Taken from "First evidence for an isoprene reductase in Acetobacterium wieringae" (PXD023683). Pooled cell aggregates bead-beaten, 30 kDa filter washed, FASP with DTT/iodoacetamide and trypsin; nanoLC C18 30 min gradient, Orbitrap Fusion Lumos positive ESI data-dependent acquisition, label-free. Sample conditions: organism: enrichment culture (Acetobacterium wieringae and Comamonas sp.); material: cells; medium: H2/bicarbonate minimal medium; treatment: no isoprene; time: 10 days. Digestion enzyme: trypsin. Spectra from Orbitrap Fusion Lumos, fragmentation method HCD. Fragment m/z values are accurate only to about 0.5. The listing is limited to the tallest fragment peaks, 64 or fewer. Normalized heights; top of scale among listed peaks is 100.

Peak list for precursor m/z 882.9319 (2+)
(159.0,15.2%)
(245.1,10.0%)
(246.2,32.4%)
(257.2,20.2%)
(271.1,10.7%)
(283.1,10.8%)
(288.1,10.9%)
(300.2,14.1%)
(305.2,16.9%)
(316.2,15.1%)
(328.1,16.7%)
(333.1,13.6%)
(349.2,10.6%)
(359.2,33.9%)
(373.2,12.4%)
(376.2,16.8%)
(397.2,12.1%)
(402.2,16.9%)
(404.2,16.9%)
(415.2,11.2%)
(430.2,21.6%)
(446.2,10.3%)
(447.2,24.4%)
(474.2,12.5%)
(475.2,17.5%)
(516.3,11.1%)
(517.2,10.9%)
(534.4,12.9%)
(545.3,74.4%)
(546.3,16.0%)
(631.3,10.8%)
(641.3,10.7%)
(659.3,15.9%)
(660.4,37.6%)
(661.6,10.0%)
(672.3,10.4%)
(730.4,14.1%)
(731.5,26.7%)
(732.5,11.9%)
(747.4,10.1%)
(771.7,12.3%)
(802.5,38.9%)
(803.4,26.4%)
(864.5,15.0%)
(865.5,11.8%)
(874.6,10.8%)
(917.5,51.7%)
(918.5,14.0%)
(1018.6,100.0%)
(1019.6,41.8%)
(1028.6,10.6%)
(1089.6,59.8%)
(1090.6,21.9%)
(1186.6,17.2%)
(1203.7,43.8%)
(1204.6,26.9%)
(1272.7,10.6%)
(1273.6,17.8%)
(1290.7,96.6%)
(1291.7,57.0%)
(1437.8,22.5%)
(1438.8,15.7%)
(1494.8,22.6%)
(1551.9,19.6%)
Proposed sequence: AAAGGFSNATDAADWLVK (very high, 99%)
PTMs: none
Elemental formula: C78H117N21O26
Theoretical neutral mass: 1763.8479 Da
Bond coverage: 14 of 17
Neutral mass: 1763.849 Da
Order not fixed by the main ion series: V17-K18
Identified fragments: 159.0 imm(W), 246.2 y2, 271.1 b4, 300.2 a5, 328.1 b5, 359.2 y3, 447.2 a6, 475.2 b6, 534.4 a7, 545.3 y4, 546.3 y4+i, 659.3 b8-NH3, 660.4 y5, 661.6 y5+i, 730.4 b9-NH3, 731.5 y6, 732.5 y6+i, 747.4 b9, 802.5 y7, 917.5 y8, 918.5 y8+i, 1018.6 y9, 1019.6 y9+i, 1089.6 y10, 1090.6 y10+i, 1186.6 y11-NH3, 1203.7 y11, 1204.6 y11+i, 1272.7 y12-H2O, 1273.6 y12-NH3, 1290.7 y12, 1291.7 y12+i, 1437.8 y13, 1438.8 y13+i, 1494.8 y14, 1551.9 y15